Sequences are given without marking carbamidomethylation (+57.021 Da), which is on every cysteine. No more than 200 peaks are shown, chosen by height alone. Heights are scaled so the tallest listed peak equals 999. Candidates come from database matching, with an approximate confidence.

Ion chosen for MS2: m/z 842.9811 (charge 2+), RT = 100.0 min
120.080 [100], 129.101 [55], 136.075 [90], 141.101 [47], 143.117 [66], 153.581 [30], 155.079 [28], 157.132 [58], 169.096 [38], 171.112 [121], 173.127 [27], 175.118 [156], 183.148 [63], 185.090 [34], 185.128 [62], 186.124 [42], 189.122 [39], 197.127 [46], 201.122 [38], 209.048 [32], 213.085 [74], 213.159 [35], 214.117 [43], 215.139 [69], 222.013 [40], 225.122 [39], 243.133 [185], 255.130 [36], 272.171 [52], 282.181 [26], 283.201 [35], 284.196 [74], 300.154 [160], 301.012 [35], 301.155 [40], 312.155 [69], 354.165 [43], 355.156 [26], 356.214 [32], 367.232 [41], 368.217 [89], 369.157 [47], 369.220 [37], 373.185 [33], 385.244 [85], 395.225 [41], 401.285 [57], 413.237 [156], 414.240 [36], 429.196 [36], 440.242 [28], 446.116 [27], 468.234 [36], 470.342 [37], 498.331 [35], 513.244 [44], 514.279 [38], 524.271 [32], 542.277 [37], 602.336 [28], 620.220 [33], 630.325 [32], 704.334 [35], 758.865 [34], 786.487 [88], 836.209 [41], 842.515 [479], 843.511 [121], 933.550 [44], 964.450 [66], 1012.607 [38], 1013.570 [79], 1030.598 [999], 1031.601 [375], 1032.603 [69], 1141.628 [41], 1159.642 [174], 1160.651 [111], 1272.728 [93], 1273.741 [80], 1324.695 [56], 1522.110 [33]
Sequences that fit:
* LGLELEPFGASAVLLR (very strong)
PTMs: none
Formula: C78H129N19O22
Calculated monoisotopic mass: 1683.9560 Da
Matched intensity: 57%
Bond coverage: 9 of 15
From protein: DNA mismatch repair protein MutL (mutL, A0A0K2GGW3)
Residues: 479-494
Organism: Nitrospira moscoviensis
Precursor neutral mass: 1683.948 Da
Stretches of unproven order: L1-G2, G9-V13
Peak labels: 175.118 (y1), 401.285 (y3), 786.487 (y8), 933.550 (y9), 1030.598 (y10), 1159.642 (y11), 1272.728 (y12), 171.112 (b2), 284.196 (b3), 413.237 (b4), 1013.570 (y10-NH3), 1141.628 (y11-H2O), 395.225 (b4-H2O), 143.117 (a2), 385.244 (a4), 213.159 (int(VL)), 215.139 (int(LE-CO)), 225.122 (int(LE-H2O)), 243.133 (int(LE)), 300.154 (int(GLE)), 356.214 (int(LEL)), 373.185 (int(PFGA)), 120.080 (imm F), 301.155 (int(GLE) 13C), 414.240 (b4 13C), 1031.601 (y10 13C), 1032.603 (y10 13C2), 1160.651 (y11 13C), 1273.741 (y12 13C)

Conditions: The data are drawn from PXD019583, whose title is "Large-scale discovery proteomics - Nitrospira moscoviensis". Sample: Nitrospira moscoviensis. Experimental condition: run type: fraction series; strain: M-1; genome: NZ_CP011801.1; material: cells; medium: NOB mineral salts medium with nitrite; setting: membrane bioreactor, steady state; extract: soluble protein fraction, high pH reversed-phase fractionated; fraction: high pH fraction 7. For digestion, trypsin was used. Instrument | Q Exactive.